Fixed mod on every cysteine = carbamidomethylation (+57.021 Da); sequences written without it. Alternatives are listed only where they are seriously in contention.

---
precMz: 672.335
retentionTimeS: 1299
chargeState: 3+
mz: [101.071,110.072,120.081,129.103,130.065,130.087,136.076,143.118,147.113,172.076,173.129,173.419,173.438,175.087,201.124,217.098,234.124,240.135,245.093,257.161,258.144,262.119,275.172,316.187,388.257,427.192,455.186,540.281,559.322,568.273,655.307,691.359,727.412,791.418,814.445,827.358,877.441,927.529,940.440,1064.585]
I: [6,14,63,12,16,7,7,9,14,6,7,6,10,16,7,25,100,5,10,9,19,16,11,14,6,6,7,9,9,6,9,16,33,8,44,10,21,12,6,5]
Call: NFGDSITTDHISPAGNIQK, 99%
Chemical formula: C86H135N25O31
Intensity explained: 77%
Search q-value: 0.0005
Neutral mass: 2013.983 Da
Specificity: one end was not made by the enzyme
Order not fixed by the main ion series: N1-F2, G3-D4, S5-I6, T7-D9, P13-A14, G15-N16
Peak annotations:
147.113	y1
275.172	y2
388.257	y3
559.322	y5
727.412	y7
814.445	y8
927.529	y9
1064.585	y10
691.359	y13++
791.418	y15++
877.441	y17++
262.119	b2
129.103	y1-H2O
130.087	y1-NH3
257.161	y2-H2O
258.144	y2-NH3
245.093	b2-NH3
234.124	a2
173.129	SI-CO internal
201.124	SI internal
316.187	ITT internal
455.186	TTDH internal
101.071	imm Q
110.072	imm H
120.081	imm F

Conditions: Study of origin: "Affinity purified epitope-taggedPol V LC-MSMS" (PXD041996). Material from Arabidopsis thaliana was analysed. Sample details: strain: T87 cell line; material: cultured cells; genotype: stably expressing 3xFLAG-10xHis-NRPE1 and GFP; extract: anti-FLAG affinity purified Pol V complex; medium: JPL3 medium. The proteins underwent trypsin digestion. Instrument: Q Exactive, HCD.